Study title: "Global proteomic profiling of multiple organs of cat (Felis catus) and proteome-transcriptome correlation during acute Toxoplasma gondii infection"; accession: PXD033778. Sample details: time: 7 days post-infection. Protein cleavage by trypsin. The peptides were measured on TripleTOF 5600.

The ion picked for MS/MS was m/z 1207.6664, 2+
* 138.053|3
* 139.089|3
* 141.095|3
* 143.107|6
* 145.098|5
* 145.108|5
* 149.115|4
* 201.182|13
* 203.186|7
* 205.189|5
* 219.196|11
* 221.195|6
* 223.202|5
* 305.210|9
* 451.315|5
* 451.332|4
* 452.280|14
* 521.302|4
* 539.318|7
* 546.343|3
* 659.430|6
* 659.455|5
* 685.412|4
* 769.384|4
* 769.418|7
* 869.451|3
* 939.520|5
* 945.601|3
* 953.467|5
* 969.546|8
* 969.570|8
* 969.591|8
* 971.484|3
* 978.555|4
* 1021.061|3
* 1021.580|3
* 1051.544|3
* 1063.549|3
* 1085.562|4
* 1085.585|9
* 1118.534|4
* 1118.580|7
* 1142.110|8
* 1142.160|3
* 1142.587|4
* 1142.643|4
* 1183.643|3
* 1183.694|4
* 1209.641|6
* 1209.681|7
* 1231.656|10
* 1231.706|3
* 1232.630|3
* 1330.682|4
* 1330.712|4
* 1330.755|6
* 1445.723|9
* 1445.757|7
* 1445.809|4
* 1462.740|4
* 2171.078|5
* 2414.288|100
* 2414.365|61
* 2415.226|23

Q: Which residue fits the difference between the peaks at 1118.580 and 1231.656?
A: Observed 113.076, residue mass 113.084, matched to leucine or isoleucine (L/I).

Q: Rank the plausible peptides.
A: [iTRAQ8plex]-FSTETTFLVDK[iTRAQ8plex]YEIL 99%

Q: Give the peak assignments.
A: b1+ 452.280; b2-H2O+ 521.302; b2+ 539.318; b4+ 769.418; b11++ 939.520; y5+ 969.591; b6+ 971.484; b12++ 1021.061; b13++ 1085.585; b7+ 1118.580; b14++ 1142.110; y7+ 1183.694; b8+ 1231.656; b9+ 1330.712; b10+ 1445.757